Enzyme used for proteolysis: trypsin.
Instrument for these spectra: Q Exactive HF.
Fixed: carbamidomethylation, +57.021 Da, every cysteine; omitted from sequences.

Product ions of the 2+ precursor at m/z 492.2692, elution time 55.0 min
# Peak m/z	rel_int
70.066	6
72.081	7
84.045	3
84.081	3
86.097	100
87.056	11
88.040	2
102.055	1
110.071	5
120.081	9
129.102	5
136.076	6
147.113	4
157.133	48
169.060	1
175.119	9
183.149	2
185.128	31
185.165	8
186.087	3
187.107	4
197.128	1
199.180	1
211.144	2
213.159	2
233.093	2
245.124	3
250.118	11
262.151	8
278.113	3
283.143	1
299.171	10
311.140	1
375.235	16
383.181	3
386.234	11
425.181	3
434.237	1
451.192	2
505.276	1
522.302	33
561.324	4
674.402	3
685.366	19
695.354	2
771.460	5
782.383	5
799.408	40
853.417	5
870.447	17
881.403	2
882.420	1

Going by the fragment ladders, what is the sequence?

For precursor m/z 492.2692 and charge 2+: neutral mass 982.524 Da.

In the y series, reading runs from the C-terminus and begins at water plus a proton (19.018):
y1 175.119: +156.101 = R
y2 262.151: +87.032 = S
y3 375.235: +113.084 = L/I
y4 522.302: +147.067 = F
y5 685.366: +163.064 = Y
y6 799.408: +114.042 = N
y7 870.447: +71.039 = A
Gap from the last y ion to MH+: 113.08 = L/I

The b ladder begins at 1.007 (a proton) and is read from the N-terminus:
b2 185.128: +184.121 = a gap consistent with A + L/I
b3 299.171: +114.043 = N

Matched peptide: LANYFLSR. Calculated mass: 982.524 Da. The ladders do not distinguish L from I.

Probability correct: 99%
Identified fragments:
imm(L/I): 86.097
imm(N): 87.056
imm(F): 120.081
imm(Y): 136.076
a2: 157.133
y1: 175.119
b2: 185.128
internal AN: 186.087
y2-NH3: 245.124
internal NY-CO: 250.118
y2: 262.151
internal NY: 278.113
internal YF-CO: 283.143
b3: 299.171
internal YF: 311.140
y3: 375.235
internal NYF: 425.181
y4-NH3: 505.276
y4: 522.302
y5: 685.366
y6-NH3: 782.383
y6: 799.408
y7-NH3: 853.417
y7: 870.447